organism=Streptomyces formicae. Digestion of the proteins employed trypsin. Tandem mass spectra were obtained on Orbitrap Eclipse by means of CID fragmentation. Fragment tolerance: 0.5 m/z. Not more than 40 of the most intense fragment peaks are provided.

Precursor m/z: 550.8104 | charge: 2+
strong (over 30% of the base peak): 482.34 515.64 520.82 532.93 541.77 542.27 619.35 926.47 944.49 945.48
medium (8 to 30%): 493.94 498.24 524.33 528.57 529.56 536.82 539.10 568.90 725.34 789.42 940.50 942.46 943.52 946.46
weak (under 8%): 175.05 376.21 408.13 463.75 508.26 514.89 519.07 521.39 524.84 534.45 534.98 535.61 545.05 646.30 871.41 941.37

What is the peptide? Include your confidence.
[TMTpro]-AGADAVHR
Estimated confidence: 90%
Not ruled out: -

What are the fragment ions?
541.77 -> prec-H2O++, 482.34 -> y4+, 619.35 -> b4+, 926.47 -> b7+, 725.34 -> y7+, 789.42 -> b6+, 175.05 -> y1+, 376.21 -> b1+, 463.75 -> b7++

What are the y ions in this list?
y1, y4 and y7.

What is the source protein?
Putative Zinc-containing dehydrogenase (KY5_6962, A0A291QJI8), residues 227 to 234.

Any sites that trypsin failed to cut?
Missed cleavages: none.